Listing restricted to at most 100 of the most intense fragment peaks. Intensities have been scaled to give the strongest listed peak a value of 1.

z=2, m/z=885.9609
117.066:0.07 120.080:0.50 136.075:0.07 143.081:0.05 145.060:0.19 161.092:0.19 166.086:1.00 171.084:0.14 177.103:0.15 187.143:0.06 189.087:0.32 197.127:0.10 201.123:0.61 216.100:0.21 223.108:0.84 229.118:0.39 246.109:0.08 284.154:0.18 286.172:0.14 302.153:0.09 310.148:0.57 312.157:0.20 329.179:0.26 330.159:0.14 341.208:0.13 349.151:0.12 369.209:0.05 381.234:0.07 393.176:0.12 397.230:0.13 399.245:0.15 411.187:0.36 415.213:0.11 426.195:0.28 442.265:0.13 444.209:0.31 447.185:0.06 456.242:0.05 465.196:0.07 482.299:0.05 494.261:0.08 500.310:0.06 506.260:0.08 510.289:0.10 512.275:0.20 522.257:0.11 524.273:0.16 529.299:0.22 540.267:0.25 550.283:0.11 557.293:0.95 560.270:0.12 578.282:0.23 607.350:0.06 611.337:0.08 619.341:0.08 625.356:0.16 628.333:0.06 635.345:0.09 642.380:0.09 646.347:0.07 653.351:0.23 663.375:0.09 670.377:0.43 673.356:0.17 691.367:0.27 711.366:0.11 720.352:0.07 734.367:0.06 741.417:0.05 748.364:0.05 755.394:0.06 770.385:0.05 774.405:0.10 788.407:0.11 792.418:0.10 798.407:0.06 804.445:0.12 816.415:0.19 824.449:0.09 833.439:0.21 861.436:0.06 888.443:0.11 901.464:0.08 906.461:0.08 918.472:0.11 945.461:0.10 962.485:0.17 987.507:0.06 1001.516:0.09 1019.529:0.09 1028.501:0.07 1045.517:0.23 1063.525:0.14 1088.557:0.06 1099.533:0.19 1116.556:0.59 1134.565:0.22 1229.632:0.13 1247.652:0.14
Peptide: DLTNLLYETALLTSGF, near certain
Mods: none; Precursor error: -0.8 ppm; Share of listed intensity explained: 62%; Bonds covered: 12 of 15; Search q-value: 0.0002; Peptide ends: one end was not made by the enzyme
Explained peaks:
mz,ion
117.066,int. SG-CO
120.080,Imm-F
136.075,Imm-Y
145.060,int. SG
161.092,int. TS-CO
166.086,y1
189.087,int. TS
201.123,a2
216.100,int. TN
223.108,y2
229.118,b2
246.109,int. TSG
312.157,b3-H2O
329.179,int. LTN
393.176,y4-H2O
411.187,y4
426.195,b4-H2O
442.265,int. LTNL
444.209,b4
465.196,int. YETA
506.260,y5-H2O
524.273,y5
529.299,a5
540.267,b5-NH3
557.293,b5
619.341,y6-H2O
642.380,a6
653.351,b6-NH3
670.377,b6
816.415,b7-NH3
833.439,b7
945.461,b8-NH3
962.485,b8
1045.517,b9-H2O
1063.525,b9
1116.556,b10-H2O
1134.565,b10
1229.632,b11-H2O
1247.652,b11

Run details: Proteins were subjected to digestion with trypsin.